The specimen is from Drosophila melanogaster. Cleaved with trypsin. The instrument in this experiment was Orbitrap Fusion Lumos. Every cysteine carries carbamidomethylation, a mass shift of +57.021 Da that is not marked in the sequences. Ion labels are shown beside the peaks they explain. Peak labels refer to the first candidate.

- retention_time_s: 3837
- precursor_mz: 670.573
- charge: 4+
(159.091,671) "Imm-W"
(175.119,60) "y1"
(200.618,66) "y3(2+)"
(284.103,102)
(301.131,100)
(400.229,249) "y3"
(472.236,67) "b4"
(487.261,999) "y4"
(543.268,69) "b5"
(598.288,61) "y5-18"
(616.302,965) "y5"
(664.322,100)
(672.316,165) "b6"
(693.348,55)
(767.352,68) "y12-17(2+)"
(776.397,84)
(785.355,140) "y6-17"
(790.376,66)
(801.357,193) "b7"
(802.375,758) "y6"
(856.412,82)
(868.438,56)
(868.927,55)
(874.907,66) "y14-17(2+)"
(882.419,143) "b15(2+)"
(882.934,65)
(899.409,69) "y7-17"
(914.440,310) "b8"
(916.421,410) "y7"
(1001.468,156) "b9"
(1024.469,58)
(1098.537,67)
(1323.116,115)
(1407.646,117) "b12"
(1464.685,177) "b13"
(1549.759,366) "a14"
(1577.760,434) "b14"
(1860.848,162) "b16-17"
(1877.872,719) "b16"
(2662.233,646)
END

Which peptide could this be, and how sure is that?
KDDIAEEISKYDGIWNWESPQR (99%)

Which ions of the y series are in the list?
y1, y3, y4, y5, y6 and y7.